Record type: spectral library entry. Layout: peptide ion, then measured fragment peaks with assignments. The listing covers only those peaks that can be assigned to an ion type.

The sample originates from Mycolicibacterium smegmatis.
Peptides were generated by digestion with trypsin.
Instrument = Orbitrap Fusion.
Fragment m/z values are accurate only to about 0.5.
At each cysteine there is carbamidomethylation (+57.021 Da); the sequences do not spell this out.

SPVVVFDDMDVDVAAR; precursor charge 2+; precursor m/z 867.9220
157.13 35 a2 or y1-H2O
175.18 97 y1
185.15 90 b2
228.21 44 y2-H2O
284.13 100 b3
355.20 45 a4
383.28 87 b4
416.32 35 y4
482.32 31 b5
531.31 44 y5
991.40 31 y9
1106.58 38 y10
1253.59 94 y11
1352.61 50 y12
Match probability: 99%

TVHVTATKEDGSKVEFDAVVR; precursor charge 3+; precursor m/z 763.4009
173.17 30 a2
175.14 26 y1
201.18 7 b2
274.19 7 y2
320.20 10 b3-H2O
338.22 84 b3
373.29 5 y3
409.33 9 a4
437.27 15 b4
438.31 5 b4+i
444.34 27 y4
445.34 9 y4+i
538.33 6 b5
559.38 8 y5
604.16 16 y11²⁺
697.12 87 y19³⁺
706.46 19 y6
707.31 11 y6+i
790.12 10 y14²⁺
835.51 37 y7
836.49 19 y7+i
840.69 17 y15²⁺
875.96 10 y16²⁺
917.74 12 y17-H2O²⁺
926.87 100 y17²⁺
934.60 37 y8
935.57 16 y8+i
976.28 41 y18²⁺
1044.90 17 y19²⁺
1062.67 7 y9
1082.65 5 b10
1206.78 11 y11
1207.74 6 y11+i
1321.77 6 y12
1322.80 5 y12+i
Match probability: 99%

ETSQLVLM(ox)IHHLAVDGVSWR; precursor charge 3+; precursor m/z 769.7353
159.07 28 imm W
175.11 47 y1
203.10 36 a2
231.11 27 b2
300.12 26 b3-H2O
431.12 19 y3-NH3
448.25 21 y3
541.29 28 b5-H2O
570.61 39 y10²⁺
604.28 94 y5
605.24 34 y5+i
639.00 43 y11²⁺
719.37 43 y6
818.45 36 y7
825.67 100 y14²⁺
874.82 45 y15²⁺
889.38 54 y8
931.78 31 y16²⁺
1002.53 43 y9
1139.66 83 y10
1140.61 47 y10+i
1276.66 34 y11
Match probability: 99%